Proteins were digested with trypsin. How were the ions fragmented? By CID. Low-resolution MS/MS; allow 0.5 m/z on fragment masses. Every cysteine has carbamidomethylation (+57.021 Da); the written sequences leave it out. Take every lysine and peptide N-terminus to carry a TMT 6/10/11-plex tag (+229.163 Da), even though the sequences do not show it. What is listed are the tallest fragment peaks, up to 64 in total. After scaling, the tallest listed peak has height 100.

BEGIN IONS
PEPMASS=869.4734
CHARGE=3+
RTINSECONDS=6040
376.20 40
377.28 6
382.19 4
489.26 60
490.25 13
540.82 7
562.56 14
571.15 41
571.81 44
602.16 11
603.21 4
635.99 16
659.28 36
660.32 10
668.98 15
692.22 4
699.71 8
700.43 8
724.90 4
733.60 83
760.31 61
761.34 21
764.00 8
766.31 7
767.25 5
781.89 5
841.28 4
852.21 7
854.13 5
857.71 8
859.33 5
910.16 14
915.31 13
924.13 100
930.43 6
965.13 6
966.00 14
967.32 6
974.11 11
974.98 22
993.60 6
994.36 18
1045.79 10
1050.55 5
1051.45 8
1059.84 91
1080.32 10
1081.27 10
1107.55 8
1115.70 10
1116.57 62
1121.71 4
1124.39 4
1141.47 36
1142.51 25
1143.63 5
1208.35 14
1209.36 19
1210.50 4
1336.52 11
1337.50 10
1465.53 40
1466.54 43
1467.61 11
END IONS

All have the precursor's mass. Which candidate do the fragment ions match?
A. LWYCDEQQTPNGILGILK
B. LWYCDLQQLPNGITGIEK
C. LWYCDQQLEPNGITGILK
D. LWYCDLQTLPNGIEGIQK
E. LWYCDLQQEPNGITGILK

Answer: E

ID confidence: 0.99
Annotated peaks:
mz,ion
376.20,y1
377.28,y1 13C
489.26,y2
490.25,y2 13C
571.81,y9^2+
602.16,y3
603.21,y3 13C
635.99,y10^2+
659.28,y4
660.32,y4 13C
692.22,b3
699.71,y11^2+
733.60,b9^2+
760.31,y5
761.34,y5 13C
764.00,y12^2+
781.89,b10^2+
852.21,b4
924.13,b13^2+
930.43,y7
967.32,b5
1050.55,b16-H2O^2+
1059.84,b16^2+
1080.32,b6
1116.57,b17^2+
1141.47,y9
1142.51,y9 13C
1208.35,b7
1336.52,b8
1337.50,b8 13C
1465.53,b9
1466.54,b9 13C